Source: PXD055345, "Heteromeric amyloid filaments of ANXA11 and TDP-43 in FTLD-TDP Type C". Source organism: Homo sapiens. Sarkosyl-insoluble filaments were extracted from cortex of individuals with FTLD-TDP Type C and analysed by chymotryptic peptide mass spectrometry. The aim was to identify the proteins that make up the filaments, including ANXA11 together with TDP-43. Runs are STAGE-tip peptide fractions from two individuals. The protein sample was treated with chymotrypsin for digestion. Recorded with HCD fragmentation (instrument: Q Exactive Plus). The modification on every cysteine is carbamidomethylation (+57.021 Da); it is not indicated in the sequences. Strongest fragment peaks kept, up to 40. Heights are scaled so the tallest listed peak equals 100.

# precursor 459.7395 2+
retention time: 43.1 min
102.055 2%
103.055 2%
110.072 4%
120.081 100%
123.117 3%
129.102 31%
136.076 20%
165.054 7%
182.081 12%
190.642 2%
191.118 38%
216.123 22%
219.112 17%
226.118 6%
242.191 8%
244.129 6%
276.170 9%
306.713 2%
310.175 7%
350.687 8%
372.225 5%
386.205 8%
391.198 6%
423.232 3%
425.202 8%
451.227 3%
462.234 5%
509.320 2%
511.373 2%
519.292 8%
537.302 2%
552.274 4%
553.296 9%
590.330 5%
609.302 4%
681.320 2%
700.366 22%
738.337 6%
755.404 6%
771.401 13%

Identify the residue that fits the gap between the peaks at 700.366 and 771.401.
The observed gap, 71.035, agrees with the residue mass of alanine (A), 71.037.

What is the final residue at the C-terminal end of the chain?
Y, that is, tyrosine.

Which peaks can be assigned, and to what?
[(182.081, "y1 +Y"), (310.175, "y2 +K"), (425.202, "y3 +D"), (553.296, "y4 +K"), (700.366, "y5 +F"), (350.687, "y5^2+"), (771.401, "y6 +A"), (386.205, "y6^2+"), (219.112, "b2 +FA"), (609.302, "b5 +FKD"), (191.118, "a2"), (451.227, "prec-NH3^2+"), (244.129, "internal KD"), (276.170, "internal FK"), (372.225, "internal KDK"), (391.198, "internal FKD"), (462.234, "internal AFKD"), (519.292, "internal FKDK"), (120.081, "immonium F"), (136.076, "immonium Y")]

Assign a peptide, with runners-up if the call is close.
FAFKDKY
ID confidence: 99%

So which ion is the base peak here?
What appears at m/z 120.081 is immonium F, namely the immonium ion of phenylalanine.

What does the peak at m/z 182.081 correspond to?
The ion at m/z 182.081 is y1, corresponding to the last residue (Y), charge 1+.

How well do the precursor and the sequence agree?
Calculation gives m/z 459.7396, hence an error of -0.3 ppm.